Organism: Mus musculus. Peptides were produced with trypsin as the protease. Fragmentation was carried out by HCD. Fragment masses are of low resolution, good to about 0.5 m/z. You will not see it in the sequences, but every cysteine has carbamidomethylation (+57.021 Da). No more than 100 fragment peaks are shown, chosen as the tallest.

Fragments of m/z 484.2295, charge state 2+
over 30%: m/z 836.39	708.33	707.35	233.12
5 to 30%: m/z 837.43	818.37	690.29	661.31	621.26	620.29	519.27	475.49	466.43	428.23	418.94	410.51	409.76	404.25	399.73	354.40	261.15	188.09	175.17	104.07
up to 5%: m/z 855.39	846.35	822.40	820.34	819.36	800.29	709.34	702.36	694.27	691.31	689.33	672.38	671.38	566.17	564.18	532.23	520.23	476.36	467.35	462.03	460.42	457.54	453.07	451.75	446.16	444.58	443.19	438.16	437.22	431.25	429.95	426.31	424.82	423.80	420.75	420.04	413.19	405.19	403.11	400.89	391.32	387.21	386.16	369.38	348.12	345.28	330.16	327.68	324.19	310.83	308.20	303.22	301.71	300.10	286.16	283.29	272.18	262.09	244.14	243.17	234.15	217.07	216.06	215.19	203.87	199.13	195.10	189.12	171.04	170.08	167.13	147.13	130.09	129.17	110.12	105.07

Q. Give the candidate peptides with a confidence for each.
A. MESTDTKR
Probability: 0.99
Close rivals: -

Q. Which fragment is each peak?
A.
- 175.17: y1
- 233.12: a2
- 261.15: b2
- 303.22: y2
- 348.12: b3
- 354.40: y6^2
- 404.25: y3
- 405.19: y3 isotope
- 409.76: y7-H2O^2
- 418.94: y7^2
- 475.49: precursor-H2O^2
- 519.27: y4
- 520.23: y4 isotope
- 620.29: y5
- 621.26: y5 isotope
- 689.33: y6-H2O
- 690.29: y6-NH3
- 691.31: y6-NH3 isotope
- 707.35: y6
- 708.33: y6 isotope
- 818.37: y7-H2O
- 836.39: y7
- 837.43: y7 isotope

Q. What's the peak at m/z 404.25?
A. The peak at m/z 404.25 is assigned to y3, which represents the last 3 residues (TKR), charge 1+.

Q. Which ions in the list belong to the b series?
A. b2 and b3.

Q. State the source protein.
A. YTH domain-containing protein 1 (Ythdc1, E9Q5K9), residues 52 to 59.

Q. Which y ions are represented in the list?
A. y1, y2, y3, y4, y5, y6 and y7.